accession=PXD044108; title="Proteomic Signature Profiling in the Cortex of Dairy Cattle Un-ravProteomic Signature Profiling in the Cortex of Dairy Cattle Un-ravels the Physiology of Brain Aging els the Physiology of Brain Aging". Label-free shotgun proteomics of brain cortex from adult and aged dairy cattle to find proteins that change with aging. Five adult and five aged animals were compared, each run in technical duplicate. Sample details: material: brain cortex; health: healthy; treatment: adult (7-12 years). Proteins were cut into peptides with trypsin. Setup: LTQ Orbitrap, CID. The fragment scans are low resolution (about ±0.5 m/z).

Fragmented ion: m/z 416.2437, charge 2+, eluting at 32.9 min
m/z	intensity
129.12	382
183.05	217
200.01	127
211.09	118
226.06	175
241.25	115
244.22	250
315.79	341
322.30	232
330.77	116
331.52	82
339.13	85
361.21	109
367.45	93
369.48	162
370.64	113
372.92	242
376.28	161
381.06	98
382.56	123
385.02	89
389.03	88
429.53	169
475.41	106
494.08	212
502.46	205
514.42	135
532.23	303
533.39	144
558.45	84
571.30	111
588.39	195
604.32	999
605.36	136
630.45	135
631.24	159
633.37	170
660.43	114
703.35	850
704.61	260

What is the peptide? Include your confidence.
#1 KVSC(cam)IPK (98%)

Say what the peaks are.
129.12 is y1-18, 211.09 is b2-17, 244.22 is y2, 475.41 is b4, 571.30 is b5-17, 588.39 is b5, 604.32 is y5, 605.36 is y5 isotope, 703.35 is y6